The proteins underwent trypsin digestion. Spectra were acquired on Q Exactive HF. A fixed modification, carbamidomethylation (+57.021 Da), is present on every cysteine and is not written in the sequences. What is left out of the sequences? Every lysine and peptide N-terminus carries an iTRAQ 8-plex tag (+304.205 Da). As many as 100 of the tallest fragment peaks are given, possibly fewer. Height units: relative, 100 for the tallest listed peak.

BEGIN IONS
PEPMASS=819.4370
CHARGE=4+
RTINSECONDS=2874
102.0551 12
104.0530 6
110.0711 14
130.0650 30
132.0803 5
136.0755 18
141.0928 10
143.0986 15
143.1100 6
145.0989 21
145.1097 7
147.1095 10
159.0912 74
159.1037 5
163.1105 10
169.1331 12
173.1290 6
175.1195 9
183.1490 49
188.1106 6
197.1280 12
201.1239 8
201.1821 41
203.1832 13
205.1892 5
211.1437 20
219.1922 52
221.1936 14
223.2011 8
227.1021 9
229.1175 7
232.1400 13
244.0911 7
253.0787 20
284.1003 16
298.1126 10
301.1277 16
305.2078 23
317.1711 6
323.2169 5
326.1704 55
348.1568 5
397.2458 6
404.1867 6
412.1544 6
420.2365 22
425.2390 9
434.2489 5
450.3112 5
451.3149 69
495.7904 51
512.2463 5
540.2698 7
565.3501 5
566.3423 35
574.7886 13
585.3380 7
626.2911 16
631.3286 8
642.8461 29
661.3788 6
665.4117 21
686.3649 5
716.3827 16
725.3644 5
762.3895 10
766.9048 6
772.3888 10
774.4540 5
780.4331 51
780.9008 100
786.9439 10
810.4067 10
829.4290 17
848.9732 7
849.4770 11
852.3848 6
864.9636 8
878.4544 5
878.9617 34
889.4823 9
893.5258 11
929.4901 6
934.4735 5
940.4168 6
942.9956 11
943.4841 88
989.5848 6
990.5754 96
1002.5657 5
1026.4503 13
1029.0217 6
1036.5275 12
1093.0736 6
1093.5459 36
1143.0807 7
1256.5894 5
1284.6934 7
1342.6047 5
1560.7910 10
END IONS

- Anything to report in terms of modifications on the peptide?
  Negative.

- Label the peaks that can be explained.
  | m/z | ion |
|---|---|
| 102.06 | imm E |
| 159.09 | imm W |
| 169.13 | internal PV-CO |
| 183.15 | internal PI-CO |
| 197.13 | internal PV |
| 201.12 | internal VE-CO |
| 211.14 | internal PI |
| 227.10 | internal EP |
| 229.12 | internal VE |
| 301.13 | internal WN |
| 326.17 | internal EPV |
| 420.24 | b1 |
| 425.24 | internal VPID |
| 451.31 | y1 |
| 495.79 | y6++ |
| 512.25 | internal PVEW |
| 566.34 | y2 |
| 585.34 | b5++ |
| 626.29 | internal PVEWN |
| 642.85 | b6++ |
| 665.41 | y3 |
| 716.38 | b7++ |
| 725.36 | internal PVEWNV |
| 772.39 | b8-NH3++ |
| 780.43 | y4 |
| 780.90 | b8++ |
| 829.43 | b9++ |
| 848.97 | y12-H2O++ |
| 849.48 | y12-H2O++ isotope |
| 878.96 | b10++ |
| 893.53 | y5 |
| 934.47 | b11-H2O++ |
| 943.48 | b11++ |
| 990.58 | y6 |
| 1036.53 | b12++ |
| 1093.55 | b13++ |
| 1143.08 | b14++ |
| 1284.69 | b6 |
| 1560.79 | b8 |

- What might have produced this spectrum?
  DTSKEDFEPVEWNVPIDVDK
Confidence: firm

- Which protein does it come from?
  tRNA selenocysteine-associated protein 1 (C7M84_010898, A0A3R7QL05), residues 239 to 258 (shared; other genes: 1).

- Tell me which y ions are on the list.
  y1, y2, y3, y4, y5 and y6.